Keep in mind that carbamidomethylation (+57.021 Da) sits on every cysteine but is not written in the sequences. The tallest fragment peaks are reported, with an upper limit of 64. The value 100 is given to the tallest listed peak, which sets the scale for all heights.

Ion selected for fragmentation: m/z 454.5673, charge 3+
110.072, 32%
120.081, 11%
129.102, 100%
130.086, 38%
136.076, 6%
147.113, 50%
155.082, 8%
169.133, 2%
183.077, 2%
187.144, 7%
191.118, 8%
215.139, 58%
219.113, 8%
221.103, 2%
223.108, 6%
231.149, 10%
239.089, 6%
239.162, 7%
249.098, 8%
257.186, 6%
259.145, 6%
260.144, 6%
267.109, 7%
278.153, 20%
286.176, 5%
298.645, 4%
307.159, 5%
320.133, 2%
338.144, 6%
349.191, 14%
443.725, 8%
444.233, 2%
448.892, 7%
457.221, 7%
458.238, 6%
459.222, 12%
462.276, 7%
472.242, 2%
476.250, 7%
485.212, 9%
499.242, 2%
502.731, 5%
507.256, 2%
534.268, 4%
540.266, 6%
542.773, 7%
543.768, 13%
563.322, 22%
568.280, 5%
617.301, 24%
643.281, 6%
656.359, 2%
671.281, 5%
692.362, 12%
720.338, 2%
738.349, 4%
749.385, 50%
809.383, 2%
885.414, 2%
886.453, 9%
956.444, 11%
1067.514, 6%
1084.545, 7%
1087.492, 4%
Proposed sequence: KFAEHGETLAMK, 0.99
Modifications: none | Molecular formula: C60H96N16O18S | Calculated mass: 1360.6809 Da | Error: -0.6 ppm | Bonds covered: 10 of 11
Peak labels: 110.072 -> imm H; 120.081 -> imm F; 129.102 -> y1-H2O; 130.086 -> y1-NH3; 147.113 -> y1; 187.144 -> int(TL-CO); 191.118 -> int(FA-CO); 215.139 -> int(TL); 219.113 -> int(FA); 249.098 -> int(EH-H2O); 259.145 -> b2-NH3; 260.144 -> y2-H2O; 267.109 -> int(EH); 278.153 -> y2; 286.176 -> int(TLA); 298.645 -> b5-NH3++; 307.159 -> b5++; 320.133 -> int(AEH-H2O); 338.144 -> int(AEH); 349.191 -> y3; 443.725 -> y8++; 448.892 -> p-NH3+++; 458.238 -> b4-H2O; 459.222 -> b4-NH3; 462.276 -> y4; 476.250 -> b4; 485.212 -> int(FAEH); 499.242 -> y9-H2O++; 507.256 -> b9++; 534.268 -> b10-NH3++; 542.773 -> b10++; 543.768 -> y10++; 563.322 -> y5; 617.301 -> y11++; 692.362 -> y6; 749.385 -> y7; 886.453 -> y8; 1067.514 -> b10-NH3; 1084.545 -> b10

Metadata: The specimen is from Homo sapiens. Spectra were acquired by HCD fragmentation.